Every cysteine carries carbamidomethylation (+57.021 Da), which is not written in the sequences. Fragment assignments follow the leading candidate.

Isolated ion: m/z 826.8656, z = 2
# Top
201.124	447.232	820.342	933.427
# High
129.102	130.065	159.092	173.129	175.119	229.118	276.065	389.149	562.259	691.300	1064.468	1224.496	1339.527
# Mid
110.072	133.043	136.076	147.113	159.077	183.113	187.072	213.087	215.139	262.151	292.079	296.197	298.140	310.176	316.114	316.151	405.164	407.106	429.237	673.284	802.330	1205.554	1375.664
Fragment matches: 133.043 immonium C(cam), 173.129 a2, 175.119 y1, 183.113 b2-H2O, 201.124 b2, 229.118 int. LD, 262.151 y2, 276.065 int. DC, 292.079 int. CM, 296.197 b3-H2O, 298.140 int. SLD-H2O, 316.151 int. SLD, 389.149 int. LDC, 405.164 int. CML, 407.106 int. DCM, 429.237 b4, 447.232 y4, 562.259 y5, 673.284 y6-H2O, 691.300 y6, 802.330 y7-H2O, 820.342 y7, 933.427 y8, 1064.468 y9, 1224.496 y10, 1339.527 y11
ID: LSLDCMLEEN(+0.98)GQSR
How sure: high
Not ruled out: n/a
Mods: deamidation on N10; Formula: C65H109N19O27S2; Explained intensity: 80%; Cleavages seen: 11 of 13; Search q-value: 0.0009; Precursor neutral mass: 1651.717 Da; Residues the ladder does not order: L1-S2, G11-Q12

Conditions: Species listed for the study: Spodoptera frugiperda and Trichoplusia ni. Digestion of the proteins employed trypsin. Charge deconvolution was applied to those fragments whose charge was readable.